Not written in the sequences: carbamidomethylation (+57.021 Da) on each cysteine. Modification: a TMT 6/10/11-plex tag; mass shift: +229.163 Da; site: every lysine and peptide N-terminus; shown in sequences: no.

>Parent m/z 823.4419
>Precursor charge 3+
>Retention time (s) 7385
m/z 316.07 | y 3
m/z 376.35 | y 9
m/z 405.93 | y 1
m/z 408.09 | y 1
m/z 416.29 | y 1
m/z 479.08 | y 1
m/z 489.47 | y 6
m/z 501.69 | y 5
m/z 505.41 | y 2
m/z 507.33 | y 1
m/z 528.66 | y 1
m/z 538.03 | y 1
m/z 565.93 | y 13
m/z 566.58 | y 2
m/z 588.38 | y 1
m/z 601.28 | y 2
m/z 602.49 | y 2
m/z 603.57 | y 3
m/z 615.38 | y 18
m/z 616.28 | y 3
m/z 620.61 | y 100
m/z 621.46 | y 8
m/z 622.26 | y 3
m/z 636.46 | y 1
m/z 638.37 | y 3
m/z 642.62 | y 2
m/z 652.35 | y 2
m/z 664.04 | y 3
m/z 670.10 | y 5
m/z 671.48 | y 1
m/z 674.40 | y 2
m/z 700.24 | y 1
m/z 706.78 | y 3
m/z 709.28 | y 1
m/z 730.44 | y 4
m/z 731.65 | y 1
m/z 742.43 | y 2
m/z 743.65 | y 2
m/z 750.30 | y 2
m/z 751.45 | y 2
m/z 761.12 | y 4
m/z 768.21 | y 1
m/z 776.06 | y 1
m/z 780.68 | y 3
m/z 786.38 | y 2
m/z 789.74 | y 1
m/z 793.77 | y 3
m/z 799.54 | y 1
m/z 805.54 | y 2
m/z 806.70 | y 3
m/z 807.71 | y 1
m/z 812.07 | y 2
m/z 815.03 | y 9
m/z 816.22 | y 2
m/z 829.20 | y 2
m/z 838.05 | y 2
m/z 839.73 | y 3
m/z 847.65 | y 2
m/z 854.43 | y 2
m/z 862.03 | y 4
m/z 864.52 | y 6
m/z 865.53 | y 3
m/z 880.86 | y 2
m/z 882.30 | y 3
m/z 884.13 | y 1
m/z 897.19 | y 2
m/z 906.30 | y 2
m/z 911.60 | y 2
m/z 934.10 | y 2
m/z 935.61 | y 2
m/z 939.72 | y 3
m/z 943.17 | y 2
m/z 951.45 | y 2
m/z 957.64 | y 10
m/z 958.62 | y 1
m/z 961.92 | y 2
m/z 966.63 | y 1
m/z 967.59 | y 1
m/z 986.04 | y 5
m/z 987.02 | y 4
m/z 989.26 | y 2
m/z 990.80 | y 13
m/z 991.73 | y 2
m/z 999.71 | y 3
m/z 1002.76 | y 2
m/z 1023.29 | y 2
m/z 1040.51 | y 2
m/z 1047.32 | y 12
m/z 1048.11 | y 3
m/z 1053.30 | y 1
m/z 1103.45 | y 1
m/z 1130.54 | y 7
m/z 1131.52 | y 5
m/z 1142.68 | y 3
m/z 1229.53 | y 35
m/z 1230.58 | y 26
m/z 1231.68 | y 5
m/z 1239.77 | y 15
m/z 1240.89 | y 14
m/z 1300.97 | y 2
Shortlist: {"DSGYYWEVPPSEVQLLK": 0.99}
Mods: only the fixed ones
Elemental formula: C110[13C]8H176N22[15N]2O33
Calculated monoisotopic mass: 2467.3041 Da
Error: -0.1 ppm
Bonds covered: 6 of 16
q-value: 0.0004
Order not shown by the fragments: D1-Y4, Y5-E7, P10-V13, Q14-L16
Assignments: {"y1": 376.35, "b7^2+": 565.93, "b8^2+": 615.38, "y9^2+": 620.61, "b4": 652.35, "b9^2+": 664.04, "y10^2+": 670.10, "y4": 730.44, "y14^2+ or b15^2+": 990.80, "b16^2+": 1047.32, "b7": 1130.54, "b7 iso1": 1131.52, "y8": 1142.68, "b8": 1229.53, "b8 iso1": 1230.58, "y9": 1239.77, "y9 iso1": 1240.89}

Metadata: Sampled organism(s): Homo sapiens. Experimental condition: fraction: 5. enzyme=trypsin. Setup: Orbitrap Fusion Lumos, CID. Fragments were measured at unit resolution, so match them within 0.5 m/z.